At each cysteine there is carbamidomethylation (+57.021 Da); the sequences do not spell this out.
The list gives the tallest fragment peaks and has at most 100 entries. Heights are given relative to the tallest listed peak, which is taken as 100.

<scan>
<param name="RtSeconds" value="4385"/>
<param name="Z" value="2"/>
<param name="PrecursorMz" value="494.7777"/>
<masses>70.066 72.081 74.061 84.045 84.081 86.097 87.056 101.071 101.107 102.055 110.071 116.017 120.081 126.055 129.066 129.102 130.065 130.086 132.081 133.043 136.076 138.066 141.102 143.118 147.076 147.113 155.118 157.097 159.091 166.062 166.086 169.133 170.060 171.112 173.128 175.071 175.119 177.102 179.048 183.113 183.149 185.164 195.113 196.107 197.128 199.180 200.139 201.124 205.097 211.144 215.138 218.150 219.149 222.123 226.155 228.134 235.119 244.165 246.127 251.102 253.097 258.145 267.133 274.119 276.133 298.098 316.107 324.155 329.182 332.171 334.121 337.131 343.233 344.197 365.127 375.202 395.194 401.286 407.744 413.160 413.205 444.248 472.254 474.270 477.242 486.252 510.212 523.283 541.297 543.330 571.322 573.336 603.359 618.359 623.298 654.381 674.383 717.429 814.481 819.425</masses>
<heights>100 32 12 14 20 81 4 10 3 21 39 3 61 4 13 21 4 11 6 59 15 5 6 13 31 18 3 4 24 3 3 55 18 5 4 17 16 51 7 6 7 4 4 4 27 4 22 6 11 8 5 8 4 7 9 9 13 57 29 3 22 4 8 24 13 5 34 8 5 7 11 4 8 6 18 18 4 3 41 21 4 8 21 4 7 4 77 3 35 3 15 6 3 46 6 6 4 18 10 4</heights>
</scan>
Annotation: y1+ (147.113), y2+ (244.165), y3+ (343.233), y5+ (618.359), y6+ (717.429), y7+ (814.481), y7++ (407.744), b2+ (175.071), y1-H2O+ (129.102), y1-NH3+ (130.086), y2-H2O+ (226.155), a2+ (147.076), internal PVF (344.197), internal VFQ (375.202), internal PVFQ (472.254), internal VFQV (474.270), internal PVFQV (571.322), P immonium (70.066), V immonium (72.081), Q-NH3 immonium (84.045), K-NH3 immonium (84.081), Q immonium (101.071), K immonium (101.107), F immonium (120.081)
Candidate sequences:
1. SSPVFQVPK (99%)
Elemental formula: C46H73N11O13; Monoisotopic mass: 987.5389 Da; Precursor mass error: +1.9 ppm; Explained intensity: 37%; Bonds covered: 6 of 8; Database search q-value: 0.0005; Order taken from the database: F5-Q6

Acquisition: Origin (species): Mus musculus. Cleavage enzyme: trypsin. The spectra come from Q Exactive Plus, and fragmentation was by HCD.